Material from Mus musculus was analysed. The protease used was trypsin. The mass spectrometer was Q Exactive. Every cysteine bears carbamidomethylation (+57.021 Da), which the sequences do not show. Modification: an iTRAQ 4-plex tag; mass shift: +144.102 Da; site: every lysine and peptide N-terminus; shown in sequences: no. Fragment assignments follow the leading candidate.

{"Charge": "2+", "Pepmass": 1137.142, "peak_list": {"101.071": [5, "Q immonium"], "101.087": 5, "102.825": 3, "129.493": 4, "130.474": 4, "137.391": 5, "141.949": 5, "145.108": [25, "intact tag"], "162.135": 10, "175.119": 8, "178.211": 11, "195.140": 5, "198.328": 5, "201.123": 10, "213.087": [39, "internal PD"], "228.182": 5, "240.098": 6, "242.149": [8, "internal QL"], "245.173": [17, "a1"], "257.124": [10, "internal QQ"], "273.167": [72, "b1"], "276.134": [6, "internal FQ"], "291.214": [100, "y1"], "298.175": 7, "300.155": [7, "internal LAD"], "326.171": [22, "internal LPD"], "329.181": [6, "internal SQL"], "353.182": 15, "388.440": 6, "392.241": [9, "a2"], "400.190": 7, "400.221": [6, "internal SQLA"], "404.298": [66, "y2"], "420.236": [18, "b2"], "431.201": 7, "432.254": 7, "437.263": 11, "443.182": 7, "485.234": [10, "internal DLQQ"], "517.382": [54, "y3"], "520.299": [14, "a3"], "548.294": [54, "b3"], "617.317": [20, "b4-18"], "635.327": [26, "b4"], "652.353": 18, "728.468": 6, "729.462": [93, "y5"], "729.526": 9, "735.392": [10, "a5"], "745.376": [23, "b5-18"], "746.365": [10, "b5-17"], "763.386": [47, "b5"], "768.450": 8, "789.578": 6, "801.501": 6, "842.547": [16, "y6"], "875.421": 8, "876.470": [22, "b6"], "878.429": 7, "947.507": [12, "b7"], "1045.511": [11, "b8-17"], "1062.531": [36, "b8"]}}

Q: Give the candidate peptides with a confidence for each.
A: QFQSQLADLQQLPDILK, probability 99%